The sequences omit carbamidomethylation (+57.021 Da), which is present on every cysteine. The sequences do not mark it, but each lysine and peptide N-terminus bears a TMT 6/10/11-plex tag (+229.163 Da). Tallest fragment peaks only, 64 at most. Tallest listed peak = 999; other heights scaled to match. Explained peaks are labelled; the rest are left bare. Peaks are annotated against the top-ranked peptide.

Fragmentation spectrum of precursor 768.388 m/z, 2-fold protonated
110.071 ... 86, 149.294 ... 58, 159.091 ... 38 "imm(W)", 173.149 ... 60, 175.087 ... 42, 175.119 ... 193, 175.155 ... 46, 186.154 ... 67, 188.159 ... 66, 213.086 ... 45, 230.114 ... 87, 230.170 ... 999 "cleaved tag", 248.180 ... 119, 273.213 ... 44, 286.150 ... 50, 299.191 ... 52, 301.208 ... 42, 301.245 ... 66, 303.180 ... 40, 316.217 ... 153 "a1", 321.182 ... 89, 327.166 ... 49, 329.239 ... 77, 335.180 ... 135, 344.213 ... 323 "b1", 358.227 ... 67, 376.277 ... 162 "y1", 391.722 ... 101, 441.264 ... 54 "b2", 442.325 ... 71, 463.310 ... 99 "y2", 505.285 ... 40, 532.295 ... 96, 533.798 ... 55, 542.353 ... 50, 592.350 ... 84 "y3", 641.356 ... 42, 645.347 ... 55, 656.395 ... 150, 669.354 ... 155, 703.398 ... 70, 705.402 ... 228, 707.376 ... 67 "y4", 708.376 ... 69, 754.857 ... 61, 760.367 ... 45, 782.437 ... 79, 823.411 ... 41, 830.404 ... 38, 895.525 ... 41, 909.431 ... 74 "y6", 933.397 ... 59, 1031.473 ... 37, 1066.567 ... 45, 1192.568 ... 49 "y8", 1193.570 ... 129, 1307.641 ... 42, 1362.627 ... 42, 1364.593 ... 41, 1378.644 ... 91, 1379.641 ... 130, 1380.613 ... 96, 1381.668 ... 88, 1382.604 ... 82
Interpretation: NPWSDDESK (confident)
Mods: only the fixed ones
Formula: C61[13C]8H104N14[15N]2O23
Theoretical neutral mass: 1534.7669 Da
Matched intensity: 35%
Bonds covered: 7 of 8
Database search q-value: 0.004
Observed mass: 1534.761 Da
Order not fixed by the main ion series: S4-D5

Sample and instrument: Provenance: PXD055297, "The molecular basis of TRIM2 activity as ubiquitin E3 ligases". The study's record names Homo sapiens and Mus musculus. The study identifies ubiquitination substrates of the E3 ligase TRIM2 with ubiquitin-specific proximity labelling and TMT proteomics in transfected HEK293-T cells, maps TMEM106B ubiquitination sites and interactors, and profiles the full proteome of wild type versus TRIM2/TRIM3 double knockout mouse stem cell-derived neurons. The sample: method: TMT isobaric labelling, high pH reversed-phase fractionation, nanoLC-MS/MS DDA; fraction: fraction 10. Enzymatic digestion was performed using trypsin. Fragmented using HCD.